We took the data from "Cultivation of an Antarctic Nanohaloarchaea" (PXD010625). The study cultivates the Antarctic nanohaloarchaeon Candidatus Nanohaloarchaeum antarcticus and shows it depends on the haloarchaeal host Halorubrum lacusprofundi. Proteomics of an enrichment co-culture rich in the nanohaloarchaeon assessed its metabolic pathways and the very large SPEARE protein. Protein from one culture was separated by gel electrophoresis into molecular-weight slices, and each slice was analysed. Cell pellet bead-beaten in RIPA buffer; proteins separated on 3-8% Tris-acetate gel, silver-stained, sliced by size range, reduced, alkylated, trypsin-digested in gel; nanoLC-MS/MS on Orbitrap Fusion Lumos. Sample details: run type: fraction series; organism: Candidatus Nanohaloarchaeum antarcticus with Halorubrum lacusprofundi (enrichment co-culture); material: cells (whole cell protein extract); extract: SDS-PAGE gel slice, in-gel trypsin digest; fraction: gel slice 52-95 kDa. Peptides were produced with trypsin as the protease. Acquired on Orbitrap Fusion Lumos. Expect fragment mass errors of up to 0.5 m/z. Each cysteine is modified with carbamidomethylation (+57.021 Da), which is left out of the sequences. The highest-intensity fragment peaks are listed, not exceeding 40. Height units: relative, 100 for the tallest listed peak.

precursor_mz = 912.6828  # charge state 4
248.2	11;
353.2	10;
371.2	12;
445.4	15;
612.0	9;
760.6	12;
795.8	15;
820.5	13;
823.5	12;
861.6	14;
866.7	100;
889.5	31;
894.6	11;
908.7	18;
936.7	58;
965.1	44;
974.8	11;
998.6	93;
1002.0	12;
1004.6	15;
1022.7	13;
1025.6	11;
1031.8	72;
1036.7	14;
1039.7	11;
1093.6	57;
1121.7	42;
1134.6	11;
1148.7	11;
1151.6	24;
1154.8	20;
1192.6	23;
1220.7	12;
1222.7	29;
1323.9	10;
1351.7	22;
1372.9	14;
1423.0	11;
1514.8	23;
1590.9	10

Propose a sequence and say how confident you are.
ADPSWVVSHRVNLDEAPEMYEAFDAREEGVTK (near certain)

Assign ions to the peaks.
y26^3 = 998.6, y16^2 = 936.7, y28^3 = 1093.6, y25^3 = 965.1, y8 = 889.5, y11 = 1222.7, y10 = 1151.6, y13 = 1514.8, y12 = 1351.7, y30^3 = 1154.8, y9 = 1004.6, y8^2 = 445.4, y18^2 = 1036.7, b18^2 = 1002.0, y14^2 = 823.5, b4 = 371.2, y2 = 248.2, y10-NH3 or b30^3 = 1134.6, b4-H2O = 353.2, y11^2 = 612.0

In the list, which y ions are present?
y2, y8, y9, y10, y11, y12, y13, y14, y16, y18, y25, y26, y28 and y30.